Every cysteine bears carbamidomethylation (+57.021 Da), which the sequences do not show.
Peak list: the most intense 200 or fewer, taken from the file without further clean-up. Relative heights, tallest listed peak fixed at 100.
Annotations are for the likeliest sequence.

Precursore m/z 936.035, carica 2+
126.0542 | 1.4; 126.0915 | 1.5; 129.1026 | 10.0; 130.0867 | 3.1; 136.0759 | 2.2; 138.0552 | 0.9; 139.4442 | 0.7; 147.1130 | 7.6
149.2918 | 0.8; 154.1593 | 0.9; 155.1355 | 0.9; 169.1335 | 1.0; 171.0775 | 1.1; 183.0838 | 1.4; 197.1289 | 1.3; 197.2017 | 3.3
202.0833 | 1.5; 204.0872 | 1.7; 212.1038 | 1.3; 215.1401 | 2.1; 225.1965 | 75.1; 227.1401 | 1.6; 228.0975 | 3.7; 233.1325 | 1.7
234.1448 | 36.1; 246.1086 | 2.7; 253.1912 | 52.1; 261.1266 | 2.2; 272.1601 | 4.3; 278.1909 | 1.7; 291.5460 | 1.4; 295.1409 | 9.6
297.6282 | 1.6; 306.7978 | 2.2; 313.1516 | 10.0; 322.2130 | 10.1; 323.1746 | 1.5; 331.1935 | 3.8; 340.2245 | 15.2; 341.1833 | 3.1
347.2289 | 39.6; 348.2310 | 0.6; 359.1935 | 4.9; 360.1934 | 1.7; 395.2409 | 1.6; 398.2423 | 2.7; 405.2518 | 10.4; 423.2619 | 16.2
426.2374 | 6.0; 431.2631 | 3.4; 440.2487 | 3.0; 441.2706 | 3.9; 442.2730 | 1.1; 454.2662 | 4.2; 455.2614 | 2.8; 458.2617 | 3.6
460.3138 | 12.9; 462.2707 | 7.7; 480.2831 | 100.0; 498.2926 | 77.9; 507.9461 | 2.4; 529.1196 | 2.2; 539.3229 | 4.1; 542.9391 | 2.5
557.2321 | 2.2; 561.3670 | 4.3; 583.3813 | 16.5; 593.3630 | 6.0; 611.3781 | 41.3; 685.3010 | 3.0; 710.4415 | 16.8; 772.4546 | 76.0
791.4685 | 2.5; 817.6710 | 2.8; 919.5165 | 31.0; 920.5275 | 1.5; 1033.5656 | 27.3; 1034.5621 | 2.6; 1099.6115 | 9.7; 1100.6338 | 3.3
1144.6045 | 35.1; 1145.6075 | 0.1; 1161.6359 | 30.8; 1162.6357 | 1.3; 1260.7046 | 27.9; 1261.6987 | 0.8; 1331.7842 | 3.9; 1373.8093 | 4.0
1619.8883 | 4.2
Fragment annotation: 147.11: y_1+ +K | 234.14: y_2+ +S | 347.23: y_3+ +I | 460.31: y_4+ +I | 561.37: y_5+ +T | 772.45: y_7+ +PN | 919.52: y_8+ +F | 1033.57: y_9+ +N | 1161.64: y_10+ +Q | 1260.70: y_11+ +V | 253.19: b_2+ +(+26)-LL | 340.22: b_3+ +S | 441.27: b_4+ +T | 498.29: b_5+ +G | 611.38: b_6+ +L | 710.44: b_7+ +V | 1099.61: b_10+ +QNF | 129.10: y_1-H2O+ | 130.09: y_1-NH3+ | 1144.60: y_10-NH3+ | 322.21: b_3-H2O+ | 423.26: b_4-H2O+ | 480.28: b_5-H2O+ | 593.36: b_6-H2O+ | 225.20: a_2+ | 583.38: a_6+ | 197.13: internal TI-H2O | 212.10: internal PN | 215.14: internal TI | 228.10: internal STG-H2O | 246.11: internal STG | 272.16: internal TGL | 295.14: internal PNT-H2O | 313.15: internal PNT | 359.19: internal LSTG | 398.24: internal GLVQ | 426.24: internal PNTI | 455.26: internal LVQN | 539.32: internal PNTII | 348.23: y_3+ isotope | 360.19: internal LSTG isotope | 442.27: b_4+ isotope | 920.53: y_8+ isotope | 1034.56: y_9+ isotope | 1145.61: y_10-NH3+ isotope | 1162.64: y_10+ isotope | 1261.70: y_11+ isotope
Rank 1: (+26)-LLSTGLVQNFPNTIISK
P(correct): 90%
Calculated mass: 1870.0564 Da | Explained intensity: 89% | Backbone bonds with an ion: 14 of 16 | Taxon: Plasmodium falciparum | Neutral mass: 1870.055 Da | Residues the ladder does not order: L1-L2, P11-N12

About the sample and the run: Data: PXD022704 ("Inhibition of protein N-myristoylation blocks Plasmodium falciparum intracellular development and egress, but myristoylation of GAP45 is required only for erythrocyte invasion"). The sample derives from Plasmodium falciparum 3D7. Sample conditions: strain: 3D7; material: schizont-stage parasites (saponin-lysed infected erythrocytes); treatment: vehicle (DMSO); time: 11 hours labelling, 34 to 45 hours post-invasion; medium: RPMI 1640 with Albumax II; extract: YnMyr-labelled proteins, neutravidin enriched. Digestion was done with trypsin. The instrument used was Q Exactive.